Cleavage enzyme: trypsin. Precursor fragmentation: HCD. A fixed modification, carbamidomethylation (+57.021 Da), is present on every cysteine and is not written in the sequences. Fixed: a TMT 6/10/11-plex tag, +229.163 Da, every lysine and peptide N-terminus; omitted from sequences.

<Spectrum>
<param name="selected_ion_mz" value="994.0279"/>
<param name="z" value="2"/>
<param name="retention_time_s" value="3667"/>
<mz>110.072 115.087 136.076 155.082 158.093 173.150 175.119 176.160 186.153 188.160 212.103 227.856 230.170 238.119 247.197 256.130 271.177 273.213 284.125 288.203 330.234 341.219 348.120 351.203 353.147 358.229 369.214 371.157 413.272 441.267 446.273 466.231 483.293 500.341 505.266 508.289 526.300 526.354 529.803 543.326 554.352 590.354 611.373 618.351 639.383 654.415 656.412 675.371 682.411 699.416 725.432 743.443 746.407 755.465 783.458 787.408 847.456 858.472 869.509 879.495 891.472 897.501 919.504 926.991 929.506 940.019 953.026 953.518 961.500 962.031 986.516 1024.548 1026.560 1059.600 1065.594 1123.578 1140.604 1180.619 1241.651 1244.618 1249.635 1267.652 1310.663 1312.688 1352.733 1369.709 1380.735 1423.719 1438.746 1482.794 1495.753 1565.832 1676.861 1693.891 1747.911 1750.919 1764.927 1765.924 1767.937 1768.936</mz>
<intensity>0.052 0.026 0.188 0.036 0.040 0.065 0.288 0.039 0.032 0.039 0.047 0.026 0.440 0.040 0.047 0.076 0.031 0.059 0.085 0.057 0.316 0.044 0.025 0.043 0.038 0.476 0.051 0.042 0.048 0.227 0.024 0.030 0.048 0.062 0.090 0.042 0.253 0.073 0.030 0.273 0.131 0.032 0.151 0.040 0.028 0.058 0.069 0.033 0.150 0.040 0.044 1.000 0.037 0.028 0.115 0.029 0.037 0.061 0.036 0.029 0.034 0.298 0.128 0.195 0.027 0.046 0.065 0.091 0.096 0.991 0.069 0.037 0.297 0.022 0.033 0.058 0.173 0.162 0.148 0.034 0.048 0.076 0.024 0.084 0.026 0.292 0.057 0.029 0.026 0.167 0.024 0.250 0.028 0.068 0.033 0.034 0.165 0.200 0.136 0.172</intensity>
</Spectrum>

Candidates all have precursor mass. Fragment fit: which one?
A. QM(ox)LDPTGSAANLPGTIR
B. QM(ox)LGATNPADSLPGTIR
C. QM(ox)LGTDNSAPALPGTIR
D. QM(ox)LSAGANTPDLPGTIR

The answer is B.

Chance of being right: 0.99
Fragment annotation:
* 155.082 = internal PG
* 158.093 = y1-NH3
* 175.119 = y1
* 212.103 = internal NP
* 230.170 = cleaved tag
* 238.119 = internal PGT-H2O
* 256.130 = internal PGT
* 271.177 = y2-NH3
* 284.125 = internal PAD
* 288.203 = y2
* 330.234 = a1
* 358.229 = b1
* 369.214 = internal LPGT
* 371.157 = internal PADS
* 441.267 = b2-CH4SO
* 446.273 = y4
* 505.266 = b2
* 526.300 = y5-NH3
* 543.326 = y5
* 554.352 = b3-CH4SO
* 590.354 = a3
* 611.373 = b4-CH4SO
* 618.351 = b3
* 639.383 = y6-NH3
* 656.412 = y6
* 675.371 = b4
* 682.411 = b5-CH4SO
* 725.432 = y7-H2O
* 743.443 = y7
* 746.407 = b5
* 783.458 = b6-CH4SO
* 847.456 = b6
* 858.472 = y8
* 897.501 = b7-CH4SO
* 929.506 = y9
* 961.500 = b7
* 962.031 = p-CH4SO 2+
* 1026.560 = y10
* 1065.594 = b9-CH4SO
* 1123.578 = y11-NH3
* 1140.604 = y11
* 1180.619 = b10-CH4SO
* 1241.651 = y12
* 1244.618 = b10
* 1267.652 = b11-CH4SO
* 1312.688 = y13
* 1369.709 = y14
* 1380.735 = b12-CH4SO
* 1482.794 = y15
* 1565.832 = y16-CH4SO